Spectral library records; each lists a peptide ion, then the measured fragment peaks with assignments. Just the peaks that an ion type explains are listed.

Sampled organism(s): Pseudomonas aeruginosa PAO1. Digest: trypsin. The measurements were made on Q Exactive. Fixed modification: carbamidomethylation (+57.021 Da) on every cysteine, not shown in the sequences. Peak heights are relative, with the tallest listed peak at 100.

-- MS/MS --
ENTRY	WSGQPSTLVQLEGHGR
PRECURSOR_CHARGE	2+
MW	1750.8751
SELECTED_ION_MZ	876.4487
# | peak_mz | Rel. Int. | Ion
1 | 159.092 | 14 | immonium W
2 | 175.119 | 5 | y1
3 | 242.149 | 4 | internal QL
4 | 273.120 | 3 | internal SGQ
5 | 274.118 | 10 | b2
6 | 313.130 | 4 | b3-H2O
7 | 331.139 | 5 | b3
8 | 426.220 | 8 | y4
9 | 442.172 | 10 | b4-NH3
10 | 459.199 | 10 | b4
11 | 555.264 | 4 | y5
12 | 647.351 | 25 | y12^2
13 | 668.349 | 9 | y6
14 | 774.888 | 3 | y15-NH3^2
15 | 775.384 | 5 | y15-NH3^2 13C
16 | 796.407 | 14 | y7
17 | 867.935 | 10 | parent-NH3^2
18 | 895.463 | 17 | y8
19 | 1008.553 | 9 | y9
20 | 1109.599 | 5 | y10
21 | 1196.642 | 11 | y11
22 | 1275.672 | 3 | y12-H2O
23 | 1293.694 | 100 | y12
Match probability: 0.99

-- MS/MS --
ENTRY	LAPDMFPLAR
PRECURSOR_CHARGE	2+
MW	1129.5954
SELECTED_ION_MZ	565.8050
# | peak_mz | Rel. Int. | Ion
1 | 86.097 | 36 | immonium L/I
2 | 104.053 | 3 | immonium M
3 | 120.081 | 7 | immonium F
4 | 157.133 | 30 | a2
5 | 175.118 | 12 | y1
6 | 185.092 | 21 | internal PD-CO
7 | 185.128 | 18 | b2
8 | 213.087 | 70 | internal PD
9 | 217.134 | 3 | internal FP-CO
10 | 245.129 | 2 | internal FP
11 | 246.156 | 3 | y2
12 | 284.123 | 2 | internal APD
13 | 344.127 | 36 | internal PDM
14 | 359.238 | 2 | y3
15 | 439.266 | 6 | y4-NH3
16 | 456.292 | 99 | y4
17 | 464.738 | 3 | y8-H2O^2
18 | 473.744 | 100 | y8^2
19 | 491.197 | 10 | internal PDMF
20 | 509.263 | 5 | y9^2
21 | 588.249 | 1 | internal PDMFP
22 | 603.361 | 48 | y5
23 | 734.401 | 70 | y6
24 | 849.428 | 68 | y7
25 | 946.480 | 42 | y8
26 | 1017.514 | 2 | y9
Match probability: 0.99